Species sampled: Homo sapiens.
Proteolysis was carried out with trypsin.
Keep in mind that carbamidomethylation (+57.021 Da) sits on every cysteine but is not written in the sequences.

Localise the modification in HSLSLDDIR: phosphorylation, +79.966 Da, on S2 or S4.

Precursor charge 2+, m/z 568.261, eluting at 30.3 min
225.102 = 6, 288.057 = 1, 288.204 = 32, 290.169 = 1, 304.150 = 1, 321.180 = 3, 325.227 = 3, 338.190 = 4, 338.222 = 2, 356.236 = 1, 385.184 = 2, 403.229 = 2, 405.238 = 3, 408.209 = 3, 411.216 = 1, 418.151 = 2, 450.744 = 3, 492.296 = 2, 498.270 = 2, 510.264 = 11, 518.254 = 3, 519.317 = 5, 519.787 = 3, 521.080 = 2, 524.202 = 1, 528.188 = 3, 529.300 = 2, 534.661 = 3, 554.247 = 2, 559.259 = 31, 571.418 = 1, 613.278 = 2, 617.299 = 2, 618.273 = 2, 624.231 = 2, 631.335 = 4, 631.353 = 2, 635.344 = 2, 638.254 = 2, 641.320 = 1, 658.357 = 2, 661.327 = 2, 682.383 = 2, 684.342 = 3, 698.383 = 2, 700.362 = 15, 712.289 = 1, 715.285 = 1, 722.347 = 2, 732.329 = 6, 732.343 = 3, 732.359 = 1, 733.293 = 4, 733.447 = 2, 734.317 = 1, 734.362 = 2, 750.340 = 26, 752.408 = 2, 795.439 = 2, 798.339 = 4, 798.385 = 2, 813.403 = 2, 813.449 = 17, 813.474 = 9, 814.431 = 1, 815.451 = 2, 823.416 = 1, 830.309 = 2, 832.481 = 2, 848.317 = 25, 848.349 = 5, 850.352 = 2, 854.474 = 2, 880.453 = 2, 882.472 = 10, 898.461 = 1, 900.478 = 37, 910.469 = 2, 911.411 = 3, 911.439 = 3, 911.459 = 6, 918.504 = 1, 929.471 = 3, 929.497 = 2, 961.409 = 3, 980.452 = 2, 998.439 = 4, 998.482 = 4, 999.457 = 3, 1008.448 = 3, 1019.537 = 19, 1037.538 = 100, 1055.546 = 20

It is on S4, making the peptide HSLS(+79.97)LDDIR. Ion(s) b2 at 225.102, y6 at 798.339 and y7 at 911.411: match for S4, no match for S2.

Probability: 99%
Ion assignments:
y2	288.20
y3	403.23
y4	518.25
y5	631.34
y6	798.34
y7	911.41
y8	998.44
b2	225.10
b5	618.27
b6	733.29
b7	848.32
b8	961.41
y6-H3PO4	700.36
y7-H3PO4	813.45
y8-H3PO4	900.48
y8-H2O	980.45
y8-H3PO4^2+	450.74
b6-H2O	715.29
b7-H3PO4	750.34
b7-H2O	830.31
prec-H2O^2+	559.26